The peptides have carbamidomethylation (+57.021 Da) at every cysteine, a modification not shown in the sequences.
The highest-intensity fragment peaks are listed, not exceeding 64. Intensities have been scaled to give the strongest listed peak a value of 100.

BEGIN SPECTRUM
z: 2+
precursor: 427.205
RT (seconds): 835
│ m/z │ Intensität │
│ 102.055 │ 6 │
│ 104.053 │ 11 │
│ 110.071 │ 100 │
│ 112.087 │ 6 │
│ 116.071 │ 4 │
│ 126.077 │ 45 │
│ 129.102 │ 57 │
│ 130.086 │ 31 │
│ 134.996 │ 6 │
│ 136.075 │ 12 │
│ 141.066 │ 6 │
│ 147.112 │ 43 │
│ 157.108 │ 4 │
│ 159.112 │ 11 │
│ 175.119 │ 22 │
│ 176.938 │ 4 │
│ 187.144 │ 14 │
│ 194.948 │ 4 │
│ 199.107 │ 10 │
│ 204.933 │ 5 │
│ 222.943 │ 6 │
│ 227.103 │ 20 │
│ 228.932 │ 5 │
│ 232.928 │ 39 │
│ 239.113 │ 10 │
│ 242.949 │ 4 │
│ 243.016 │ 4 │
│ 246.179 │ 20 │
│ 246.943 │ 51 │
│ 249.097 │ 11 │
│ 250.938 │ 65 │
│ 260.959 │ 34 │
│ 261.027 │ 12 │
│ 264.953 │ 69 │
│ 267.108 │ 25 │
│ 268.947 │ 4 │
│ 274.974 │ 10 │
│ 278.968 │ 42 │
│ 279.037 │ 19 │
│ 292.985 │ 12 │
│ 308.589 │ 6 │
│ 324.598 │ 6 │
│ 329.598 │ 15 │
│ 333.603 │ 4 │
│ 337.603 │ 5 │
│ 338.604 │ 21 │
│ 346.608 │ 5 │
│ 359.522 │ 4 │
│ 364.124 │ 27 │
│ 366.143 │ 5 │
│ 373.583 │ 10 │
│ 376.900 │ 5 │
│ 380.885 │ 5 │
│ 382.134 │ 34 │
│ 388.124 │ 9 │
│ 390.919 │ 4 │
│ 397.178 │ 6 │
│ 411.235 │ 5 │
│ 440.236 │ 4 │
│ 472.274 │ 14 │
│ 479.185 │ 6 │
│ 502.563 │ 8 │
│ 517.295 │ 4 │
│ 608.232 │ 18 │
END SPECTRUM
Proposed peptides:
1. HEDPEVK 95%
Modifications: none | Chemical formula: C36H56N10O14 | Monoisotopic mass: 852.3977 Da | Measured neutral mass: 852.395 Da | Stretches of unproven order: H1-E2
Peak assignments: [(102.055, "Imm-E"), (110.071, "Imm-H"), (129.102, "y(1)-H2O"), (130.086, "y(1)-NH3"), (147.112, "y(1)"), (239.113, "a(2)"), (246.179, "y(2)"), (249.097, "b(2)-H2O"), (267.108, "b(2)"), (364.124, "b(3)-H2O"), (382.134, "b(3)"), (472.274, "y(4)"), (479.185, "b(4)"), (608.232, "b(5)")]

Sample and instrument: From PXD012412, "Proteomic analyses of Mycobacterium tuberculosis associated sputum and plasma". Species listed for the study: Mycobacterium tuberculosis and Homo sapiens. Sample details: extract: FASP tryptic digest. Cleaved with trypsin. For these measurements the instrument was Q Exactive and fragmentation was done by HCD.